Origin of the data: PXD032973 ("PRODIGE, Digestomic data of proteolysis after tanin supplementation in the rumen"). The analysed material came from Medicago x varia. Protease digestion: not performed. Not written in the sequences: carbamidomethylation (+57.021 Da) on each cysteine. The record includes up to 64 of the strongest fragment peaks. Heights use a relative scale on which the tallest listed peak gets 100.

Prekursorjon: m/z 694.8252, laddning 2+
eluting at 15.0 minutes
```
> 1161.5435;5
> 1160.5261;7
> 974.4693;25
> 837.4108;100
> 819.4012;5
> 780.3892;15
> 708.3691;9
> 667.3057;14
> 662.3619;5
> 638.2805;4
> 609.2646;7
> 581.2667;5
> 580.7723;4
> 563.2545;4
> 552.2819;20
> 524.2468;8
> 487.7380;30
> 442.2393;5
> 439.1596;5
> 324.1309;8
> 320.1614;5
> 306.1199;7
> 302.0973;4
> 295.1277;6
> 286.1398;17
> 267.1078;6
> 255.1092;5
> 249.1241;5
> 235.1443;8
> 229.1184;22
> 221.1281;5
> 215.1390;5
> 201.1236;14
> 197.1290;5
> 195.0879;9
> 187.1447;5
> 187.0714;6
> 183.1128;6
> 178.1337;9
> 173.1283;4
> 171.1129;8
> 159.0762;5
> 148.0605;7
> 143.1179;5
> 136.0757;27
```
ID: LDGEHGIDRTFE (0.99)
Modified residues: none
Formula: C59H89N17O22
Precursor mass error: -0.7 ppm
Share of listed intensity explained: 77%
From protein: Fructose-bisphosphate aldolase (C3VVN9)
Observed mass: 1387.636 Da
Order not fixed by the main ion series: R9-T10
Assigned peaks: 143.1179: int GI-CO, 148.0605: y1, 159.0762: int GE-CO, 171.1129: int GI, 187.0714: int GE, 195.0879: int HG, 201.1236: a2, 221.1281: int TF-CO, 229.1184: b2, 249.1241: int TF, 267.1078: int EH, 286.1398: b3, 295.1277: y2, 302.0973: int DGE, 306.1199: int GEH-H2O, 324.1309: int GEH, 439.1596: int DGEH, 442.2393: int GIDR, 487.7380: y8++, 552.2819: y4, 580.7723: y10++, 581.2667: a6, 609.2646: b6, 638.2805: y11++, 667.3057: y5, 780.3892: y6, 819.4012: y7-H2O, 837.4108: y7, 974.4693: y8, 1160.5261: y10